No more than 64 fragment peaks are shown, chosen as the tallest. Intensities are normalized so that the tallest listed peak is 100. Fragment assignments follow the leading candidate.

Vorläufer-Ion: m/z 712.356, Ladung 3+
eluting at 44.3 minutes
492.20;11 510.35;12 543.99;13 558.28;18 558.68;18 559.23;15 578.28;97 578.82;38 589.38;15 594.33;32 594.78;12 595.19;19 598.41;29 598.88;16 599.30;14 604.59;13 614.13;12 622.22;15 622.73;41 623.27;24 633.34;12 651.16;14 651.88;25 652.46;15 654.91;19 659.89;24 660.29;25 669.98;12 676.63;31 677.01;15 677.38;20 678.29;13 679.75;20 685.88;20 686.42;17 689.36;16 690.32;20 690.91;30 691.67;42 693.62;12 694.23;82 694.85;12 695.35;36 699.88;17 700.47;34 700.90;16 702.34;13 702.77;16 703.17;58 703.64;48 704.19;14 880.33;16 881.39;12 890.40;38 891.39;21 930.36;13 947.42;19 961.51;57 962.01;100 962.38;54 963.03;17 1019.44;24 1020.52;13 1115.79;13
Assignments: 589.38 y5 | 890.40 y8 | 1019.44 y9 | 510.35 y9++ | 594.33 y11++ | 961.51 y17++ | 947.42 b8 | 558.28 b10++ | 622.73 b11++ | 880.33 b16++ | 686.42 b6-NH3 or y6-H2O | 930.36 b8-NH3 or b17++ | 891.39 y8 iso1 | 1020.52 y9 iso1
Rank 1: LVSQKFEDPAEGEDTLVEK selected as M+1 0.90
Modifications: none
Formula: C93H148N22O35
Theoretical neutral mass: 2133.0477 Da
Backbone bonds with an ion: 6 of 18
Measured neutral mass: 2134.046 Da (M+1 peak)

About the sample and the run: The sample was taken from Arabidopsis thaliana. Recorded for this sample: strain: Col-0; material: seedlings; time: 12 days growth; extract: Strep-Tactin affinity purification of TST-AGO1 complexes. Protein digestion was performed with trypsin. Setup: Orbitrap Fusion, CID. Expect fragment mass errors of up to 0.5 m/z.